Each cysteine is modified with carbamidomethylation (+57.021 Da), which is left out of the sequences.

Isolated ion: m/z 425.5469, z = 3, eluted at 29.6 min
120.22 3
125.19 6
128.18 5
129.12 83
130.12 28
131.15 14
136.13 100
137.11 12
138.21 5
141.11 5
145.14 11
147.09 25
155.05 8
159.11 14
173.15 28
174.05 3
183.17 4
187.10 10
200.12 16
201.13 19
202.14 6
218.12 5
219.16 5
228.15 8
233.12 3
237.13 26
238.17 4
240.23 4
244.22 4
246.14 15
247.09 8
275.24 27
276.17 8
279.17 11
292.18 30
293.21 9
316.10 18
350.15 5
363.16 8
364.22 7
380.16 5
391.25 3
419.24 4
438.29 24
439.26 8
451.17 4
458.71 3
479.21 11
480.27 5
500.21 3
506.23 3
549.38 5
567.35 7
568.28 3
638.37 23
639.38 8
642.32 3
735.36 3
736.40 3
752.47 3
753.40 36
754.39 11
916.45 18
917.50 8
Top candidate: LSGTYDAEYKK - 99%
Mods: none
Mass error: -0.1 ppm
Share of listed intensity explained: 55%
Neutral mass: 1273.619 Da
Residues whose order the peaks leave open: L1-S2, G3-T4
Fragment ions:
mz,ion
136.13,imm(Y)
129.12,y1-H2O
753.40,y6
173.15,a2
275.24,y2
147.09,y1
438.29,y3
638.37,y5
201.13,b2
916.45,y7
754.39,y6 13C
639.38,y5 13C
439.26,y3 13C
917.50,y7 13C
567.35,y4
549.38,y4-H2O
240.23,b3-H2O
419.24,b8^2+
183.17,b2-H2O
735.36,y6-H2O
568.28,y4 13C
458.71,y7^2+

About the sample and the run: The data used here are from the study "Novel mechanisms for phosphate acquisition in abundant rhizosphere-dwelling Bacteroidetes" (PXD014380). The biological source of the sample is Flavobacterium sp. 316. The sample: strain: DSM2064 (UW101); treatment: phosphate deplete; dose: 50 µM KH2PO4; medium: Minimal A medium with glucose. The protease used was trypsin. The measurements were made on Orbitrap Fusion ETD. MS2 resolution: low (0.5 m/z tolerance).